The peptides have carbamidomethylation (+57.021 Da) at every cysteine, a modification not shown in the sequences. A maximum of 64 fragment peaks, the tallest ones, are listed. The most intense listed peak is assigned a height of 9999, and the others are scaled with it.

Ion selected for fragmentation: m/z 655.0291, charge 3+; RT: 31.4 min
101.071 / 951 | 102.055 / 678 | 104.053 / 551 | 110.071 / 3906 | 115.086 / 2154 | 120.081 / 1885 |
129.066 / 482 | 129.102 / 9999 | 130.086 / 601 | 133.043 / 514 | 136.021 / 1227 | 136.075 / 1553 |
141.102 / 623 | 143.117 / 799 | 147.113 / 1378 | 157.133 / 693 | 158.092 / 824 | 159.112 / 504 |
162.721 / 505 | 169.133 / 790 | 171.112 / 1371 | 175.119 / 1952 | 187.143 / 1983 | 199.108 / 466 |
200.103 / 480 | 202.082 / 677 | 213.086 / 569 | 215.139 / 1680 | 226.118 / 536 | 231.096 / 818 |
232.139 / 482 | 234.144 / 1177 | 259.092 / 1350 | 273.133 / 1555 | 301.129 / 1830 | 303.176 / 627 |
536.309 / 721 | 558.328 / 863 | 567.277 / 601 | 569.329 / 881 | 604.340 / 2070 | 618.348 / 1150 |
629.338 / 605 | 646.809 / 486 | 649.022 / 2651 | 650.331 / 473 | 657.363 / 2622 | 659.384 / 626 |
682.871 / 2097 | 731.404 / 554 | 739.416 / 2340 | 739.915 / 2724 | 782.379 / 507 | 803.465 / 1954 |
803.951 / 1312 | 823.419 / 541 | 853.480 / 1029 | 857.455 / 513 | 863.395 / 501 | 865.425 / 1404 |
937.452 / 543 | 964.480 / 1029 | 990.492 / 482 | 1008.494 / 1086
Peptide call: EEVKLETHIRVPASAAGR (99%)
Molecular formula: C84H143N27O27 | Calculated monoisotopic mass: 1962.0647 Da | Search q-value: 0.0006 | Residues the ladder does not order: E6-R10, P12-A15
Ion assignments: 102.055 a1 | 110.071 imm H | 158.092 y1-NH3 | 175.119 y1 | 200.103 int AAG | 231.096 a2 | 232.139 y2 | 259.092 b2 | 303.176 y3 | 618.348 b10++ | 629.338 y7 | 649.022 prec-H2O+++ | 682.871 y13++ | 739.416 y14++ | 739.915 y14++ iso1 | 803.465 y15++ | 857.455 b16-H2O++

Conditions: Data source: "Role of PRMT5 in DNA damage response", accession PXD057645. Source species: Homo sapiens. Proteins were cut into peptides with trypsin. Spectra were acquired by HCD fragmentation; the instrument was Orbitrap Exploris 240.